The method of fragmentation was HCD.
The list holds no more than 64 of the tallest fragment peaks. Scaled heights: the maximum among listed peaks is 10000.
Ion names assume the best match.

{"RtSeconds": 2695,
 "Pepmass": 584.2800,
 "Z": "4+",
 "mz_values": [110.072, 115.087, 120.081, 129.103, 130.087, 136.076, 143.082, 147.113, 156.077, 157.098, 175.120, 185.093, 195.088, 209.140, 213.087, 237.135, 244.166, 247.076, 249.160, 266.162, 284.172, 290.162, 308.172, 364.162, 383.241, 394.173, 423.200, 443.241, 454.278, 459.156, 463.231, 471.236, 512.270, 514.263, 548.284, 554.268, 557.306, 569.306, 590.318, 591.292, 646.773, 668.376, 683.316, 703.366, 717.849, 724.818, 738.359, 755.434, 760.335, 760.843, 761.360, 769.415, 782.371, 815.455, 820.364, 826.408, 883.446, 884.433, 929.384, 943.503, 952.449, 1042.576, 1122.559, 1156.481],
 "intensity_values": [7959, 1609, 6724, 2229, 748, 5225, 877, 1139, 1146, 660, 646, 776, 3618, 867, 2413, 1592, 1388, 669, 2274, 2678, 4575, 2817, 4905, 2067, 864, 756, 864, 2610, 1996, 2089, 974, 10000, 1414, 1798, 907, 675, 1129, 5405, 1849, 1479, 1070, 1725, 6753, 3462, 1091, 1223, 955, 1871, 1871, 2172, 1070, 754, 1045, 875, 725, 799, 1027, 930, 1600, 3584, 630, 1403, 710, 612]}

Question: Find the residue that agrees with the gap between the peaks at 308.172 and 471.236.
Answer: That is a gap of 163.064, so it matches tyrosine (Y) (residue mass 163.063).

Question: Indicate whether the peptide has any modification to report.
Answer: No, none.

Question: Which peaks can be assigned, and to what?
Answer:
| m/z | ion |
|---|---|
| 147.11 | y1 |
| 284.17 | y2 |
| 383.24 | y3 |
| 454.28 | y4 |
| 569.31 | y5 |
| 668.38 | y6 |
| 943.50 | y9 |
| 1042.58 | y10 |
| 590.32 | y11++ |
| 703.37 | y13++ |
| 826.41 | y15++ |
| 195.09 | b2 |
| 308.17 | b3 |
| 471.24 | b4 |
| 683.32 | b6 |
| 929.38 | b8 |
| 646.77 | b11++ |
| 724.82 | b13++ |
| 760.34 | b14++ |
| 129.10 | y1-H2O |
| 130.09 | y1-NH3 |
| 266.16 | y2-H2O |
| 290.16 | b3-H2O |
| 443.24 | a4 |
| 157.10 | int(VG) |
| 185.09 | int(PD-CO) |
| 209.14 | int(HV-CO) |
| 213.09 | int(PD) |
| 237.14 | int(HV) |
| 247.08 | int(DM) |
| 364.16 | int(PEH) |
| 423.20 | int(EHVG) |
| 459.16 | int(PDMD) |
| 463.23 | int(PEHV) |
| 591.29 | int(PEHVGA) |
| 110.07 | immonium H |
| 120.08 | immonium F |
| 136.08 | immonium Y |
| 760.84 | b14++ iso1 |

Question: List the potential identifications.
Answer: HGLYPDMDPEHVGAFVDAVHK
Confidence: very strong, 99%
Other candidates: -

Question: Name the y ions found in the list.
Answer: y1, y2, y3, y4, y5, y6, y9, y10, y11, y13 and y15.

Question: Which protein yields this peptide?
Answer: Uroporphyrinogen decarboxylase (UROD, P06132), residues 339 to 359.

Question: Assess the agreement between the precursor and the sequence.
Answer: With a calculated m/z of 584.2798, the error comes to +0.4 ppm.